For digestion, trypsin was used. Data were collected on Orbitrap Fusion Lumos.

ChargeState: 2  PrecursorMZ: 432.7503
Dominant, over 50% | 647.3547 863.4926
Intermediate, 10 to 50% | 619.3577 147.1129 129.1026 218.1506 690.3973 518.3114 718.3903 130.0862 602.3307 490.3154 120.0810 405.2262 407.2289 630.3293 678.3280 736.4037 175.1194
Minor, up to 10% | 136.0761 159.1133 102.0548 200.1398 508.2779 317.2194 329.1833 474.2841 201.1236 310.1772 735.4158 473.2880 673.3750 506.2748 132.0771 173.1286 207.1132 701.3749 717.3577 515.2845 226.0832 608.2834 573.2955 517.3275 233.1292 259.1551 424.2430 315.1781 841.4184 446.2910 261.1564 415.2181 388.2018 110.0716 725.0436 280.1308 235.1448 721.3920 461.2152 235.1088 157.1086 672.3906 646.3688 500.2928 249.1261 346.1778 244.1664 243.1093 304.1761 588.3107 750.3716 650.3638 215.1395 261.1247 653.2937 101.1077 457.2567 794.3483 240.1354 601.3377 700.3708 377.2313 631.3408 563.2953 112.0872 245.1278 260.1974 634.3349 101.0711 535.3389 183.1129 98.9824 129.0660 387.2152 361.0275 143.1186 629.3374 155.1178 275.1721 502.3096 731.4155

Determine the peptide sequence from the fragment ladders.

Precursor (2+) at m/z 432.7503: neutral mass 863.486 Da.

b ions, from the N-terminus, starting at a proton (1.007):
b2 304.1761: +303.1688 = a gap that may be F + R (this step gives no order)
b3 405.2262: +101.0501 = T
b4 518.3114: +113.0852 = L/I
b5 647.3547: +129.0433 = E
b6 718.3903: +71.0356 = A
Last b -> MH+ - H2O (whole peptide): 128.09 = K

What the steps support is [303.1688 Da]TLEAK; they leave the rest open. Leu and Ile weigh the same, so both are written L.

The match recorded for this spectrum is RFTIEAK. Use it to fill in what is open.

Gap 303.1688 -> RF (303.170)
Total: 863.487 Da calculated, 863.486 Da from the precursor.

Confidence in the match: 0.99
Labelled peaks: 147.11 is y1, 218.15 is y2, 304.18 is b2, 405.23 is b3, 518.31 is b4, 647.35 is b5, 718.39 is b6, 129.10 is y1-H2O, 130.09 is y1-NH3, 200.14 is y2-H2O, 201.12 is y2-NH3, 329.18 is y3-H2O, 387.22 is b3-H2O, 388.20 is b3-NH3, 500.29 is b4-H2O, 629.34 is b5-H2O, 630.33 is b5-NH3, 315.18 is b5-H2O++, 700.37 is b6-H2O, 701.37 is b6-NH3, 377.23 is a3, 490.32 is a4, 619.36 is a5, 690.40 is a6, 424.24 is precursor-NH3++, 215.14 is int. TI, 249.13 is int. FT, 415.22 is int. TIEA, 101.11 is K immonium, 102.05 is E immonium, 112.09 is R-NH3 immonium, 120.08 is F immonium